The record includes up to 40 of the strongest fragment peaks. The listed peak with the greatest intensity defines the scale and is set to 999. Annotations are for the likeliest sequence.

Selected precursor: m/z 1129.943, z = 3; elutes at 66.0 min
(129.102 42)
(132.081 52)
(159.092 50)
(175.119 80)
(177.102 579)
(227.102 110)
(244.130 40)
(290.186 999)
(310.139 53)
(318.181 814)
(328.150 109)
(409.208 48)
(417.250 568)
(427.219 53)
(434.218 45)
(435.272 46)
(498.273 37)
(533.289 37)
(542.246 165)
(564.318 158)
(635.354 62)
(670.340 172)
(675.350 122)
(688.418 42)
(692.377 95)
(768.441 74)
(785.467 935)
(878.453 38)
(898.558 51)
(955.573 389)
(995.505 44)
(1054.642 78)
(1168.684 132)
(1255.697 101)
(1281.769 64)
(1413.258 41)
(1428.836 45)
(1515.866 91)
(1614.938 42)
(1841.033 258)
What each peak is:
y1 +R 175.119
y3 +FI 435.272
y6 +GPV 688.418
y7 +P 785.467
y8 +I 898.558
y9 +G 955.573
y10 +V 1054.642
y11 +N 1168.684
y12 +L 1281.769
y13 +F 1428.836
y14 +S 1515.866
y15 +V 1614.938
y17 +PE 1841.033
y23^2 1255.697
b2 +[+57.0215]-FL 318.181
b3 +V 417.250
b4 +F 564.318
b5 +A 635.354
b6 +G 692.377
b7 +W 878.453
y7-17 768.441
a1 177.102
a2 290.186
internal PE 227.102
internal DK 244.130
internal PET-18 310.139
internal PET 328.150
internal PETV 427.219
internal PGPVF 498.273
internal PETVD 542.246
internal PETVDK 670.340
immonium W 159.092
Sequences that fit: {"[+57.0215]-FLVFAGWPETVDKPEVSFLNVGIPGPVFIR": "75%"}

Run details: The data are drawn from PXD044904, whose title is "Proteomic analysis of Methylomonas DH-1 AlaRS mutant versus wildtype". The material is from Methylomonas sp. Cell lysate proteins (100 µg) in TEAB reduced with DTT, alkylated with IAA, trypsin-digested, desalted on Oasis HLB; nanoLC on PepMap C18 50 cm, 130 min gradient; Q Exactive Plus positive mode, data-dependent top 12. Sample conditions: strain: DH-1; material: cells; medium: nitrate mineral salts medium with 20% methane. Cleavage enzyme: trypsin. MS instrument: Q Exactive Plus | fragmentation: HCD.